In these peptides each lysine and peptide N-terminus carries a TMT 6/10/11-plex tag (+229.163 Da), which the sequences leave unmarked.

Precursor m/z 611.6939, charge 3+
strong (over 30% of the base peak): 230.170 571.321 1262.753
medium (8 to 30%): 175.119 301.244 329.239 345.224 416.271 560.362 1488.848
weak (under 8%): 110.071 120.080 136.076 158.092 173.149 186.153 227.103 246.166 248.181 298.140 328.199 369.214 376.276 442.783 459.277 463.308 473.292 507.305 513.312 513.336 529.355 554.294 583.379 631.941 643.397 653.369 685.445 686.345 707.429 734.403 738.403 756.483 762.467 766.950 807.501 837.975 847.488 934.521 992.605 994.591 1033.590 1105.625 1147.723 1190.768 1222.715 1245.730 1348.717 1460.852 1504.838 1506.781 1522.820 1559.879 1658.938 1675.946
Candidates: {"VSLNFKDPEAVR": 0.99}
Mods: only the fixed ones
Chemical formula: C77[13C]8H139N19[15N]2O23
Calculated mass: 1832.0562 Da
Measured neutral mass: 1832.060 Da
Order taken from the database: F5-K6, P8-E9
Peak assignments:
* 120.080 = F immonium
* 158.092 = y1-17
* 175.119 = y1
* 227.103 = internal PE
* 230.170 = cleaved tag
* 298.140 = internal PEA
* 301.244 = a1
* 328.199 = y3-17
* 329.239 = b1
* 345.224 = y3
* 416.271 = b2
* 473.292 = internal KD
* 529.355 = b3
* 554.294 = y5-17
* 571.321 = y5
* 643.397 = b4
* 686.345 = y6
* 734.403 = internal NFKD
* 1147.723 = b6
* 1245.730 = b7-17
* 1262.753 = b7
* 1460.852 = a9
* 1488.848 = b9
* 1504.838 = y11
* 1559.879 = b10
* 1658.938 = b11

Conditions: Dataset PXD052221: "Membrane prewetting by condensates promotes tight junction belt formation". Species sampled: Canis lupus familiaris. Recorded for this sample: strain: MDCK-II. The proteins had been digested by trypsin. The instrument used was Orbitrap Fusion Lumos.